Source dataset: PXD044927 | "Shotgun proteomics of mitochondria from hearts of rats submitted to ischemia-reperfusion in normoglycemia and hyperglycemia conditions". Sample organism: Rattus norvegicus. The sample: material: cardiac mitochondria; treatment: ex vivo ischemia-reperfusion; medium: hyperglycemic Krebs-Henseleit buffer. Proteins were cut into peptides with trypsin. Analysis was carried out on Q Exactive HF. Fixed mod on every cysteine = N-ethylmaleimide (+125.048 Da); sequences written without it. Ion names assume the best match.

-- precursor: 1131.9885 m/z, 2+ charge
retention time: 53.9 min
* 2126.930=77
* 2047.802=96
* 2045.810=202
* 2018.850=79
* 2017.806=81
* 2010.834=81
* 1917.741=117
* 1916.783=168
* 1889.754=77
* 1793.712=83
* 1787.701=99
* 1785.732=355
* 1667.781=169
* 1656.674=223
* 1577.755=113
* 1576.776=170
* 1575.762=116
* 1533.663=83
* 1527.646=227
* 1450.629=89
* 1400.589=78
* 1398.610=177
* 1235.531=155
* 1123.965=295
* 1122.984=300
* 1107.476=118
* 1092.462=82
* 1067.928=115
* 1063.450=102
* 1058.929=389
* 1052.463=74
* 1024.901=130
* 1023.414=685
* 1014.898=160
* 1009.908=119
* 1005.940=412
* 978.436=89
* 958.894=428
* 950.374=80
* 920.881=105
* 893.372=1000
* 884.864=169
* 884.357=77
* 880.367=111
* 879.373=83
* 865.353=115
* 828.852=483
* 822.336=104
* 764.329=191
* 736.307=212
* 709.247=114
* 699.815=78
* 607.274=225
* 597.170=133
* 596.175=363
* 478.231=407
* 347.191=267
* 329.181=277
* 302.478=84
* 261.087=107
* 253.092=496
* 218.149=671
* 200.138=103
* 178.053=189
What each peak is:
y2 +AK: 218.149
y3 +E: 347.191
y4 +M: 478.231
y5 +E: 607.274
y6 +E: 736.307
y7 +E: 865.353
y13: 1667.781
y15 2+ +CD: 1005.940
y16 2+ +D: 1063.450
b2 +HD: 253.092
b4 +CD: 596.175
b5 +L: 709.247
b6 +L: 822.336
b7 +R: 978.436
b8 +E: 1107.476
b9 +Q: 1235.531
b10 +Y: 1398.610
b10 2+: 699.815
b11 +E: 1527.646
b11 2+: 764.329
b12 +E: 1656.674
b12 2+: 828.852
b13 +E: 1785.732
b13 2+: 893.372
b14 +M: 1916.783
b14 2+: 958.894
b15 +E: 2045.810
b15 2+: 1023.414
b16 2+ +A: 1058.929
y2-H2O: 200.138
y3-H2O: 329.181
b13-H2O 2+: 884.357
b13-NH3 2+: 884.864
b14-NH3 2+: 950.374
b15-NH3 2+: 1014.898
precursor-H2O 2+: 1122.984
int. EM: 261.087
Putative peptide: HDCDLLREQYEEEMEAK
Confidence: 99%
Not ruled out: none
Monoisotopic mass: 2261.9569 Da | Mass error: +2.5 ppm | Bonds covered: 15 of 16 | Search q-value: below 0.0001 | Neutral mass: 2261.962 Da | Order not shown by the fragments: C3-D4